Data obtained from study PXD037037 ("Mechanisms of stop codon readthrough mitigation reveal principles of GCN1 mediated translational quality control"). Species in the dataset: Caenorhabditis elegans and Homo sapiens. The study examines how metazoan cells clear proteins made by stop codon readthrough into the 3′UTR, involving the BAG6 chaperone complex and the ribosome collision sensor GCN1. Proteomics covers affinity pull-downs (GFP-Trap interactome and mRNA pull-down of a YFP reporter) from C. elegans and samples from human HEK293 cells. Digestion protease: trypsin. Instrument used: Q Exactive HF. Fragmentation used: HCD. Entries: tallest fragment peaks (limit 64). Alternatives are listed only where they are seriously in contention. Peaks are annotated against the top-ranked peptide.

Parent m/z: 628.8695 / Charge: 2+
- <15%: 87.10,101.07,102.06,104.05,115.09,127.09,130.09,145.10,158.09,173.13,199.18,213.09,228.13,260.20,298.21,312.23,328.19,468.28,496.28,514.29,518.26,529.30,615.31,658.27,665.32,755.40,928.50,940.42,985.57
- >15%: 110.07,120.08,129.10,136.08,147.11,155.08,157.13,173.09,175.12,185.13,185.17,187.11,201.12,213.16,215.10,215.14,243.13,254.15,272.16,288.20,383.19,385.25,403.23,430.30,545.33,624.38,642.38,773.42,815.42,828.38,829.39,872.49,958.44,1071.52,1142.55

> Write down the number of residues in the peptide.
It contains 12 residues.

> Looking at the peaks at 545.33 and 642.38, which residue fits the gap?
The match is proline (P): gap 97.05, residue mass 97.05.

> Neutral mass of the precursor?
Computed: 1255.724 Da. Method: (m/z − 1.00728) × 2.

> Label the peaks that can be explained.
- y1 +K, 147.11
- y2 +L, 260.20
- y4 +GL, 430.30
- y5 +N[Deamidated], 545.33
- y6 +P, 642.38
- y7 +M, 773.42
- y8 +V, 872.49
- y9 +L, 985.57
- b2 +AT, 173.09
- b3 +V, 272.16
- b4 +L, 385.25
- y1-H2O, 129.10
- y1-NH3, 130.09
- b2-H2O, 155.08
- b3-H2O, 254.15
- a2, 145.10
- internal VLV, 312.23
- internal PN[Deamidated]GL, 383.19
- internal PN[Deamidated]GLL, 496.28
- immonium M, 104.05

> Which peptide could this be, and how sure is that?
{"ATVLVMPN[Deamidated]GLLK": 0.99}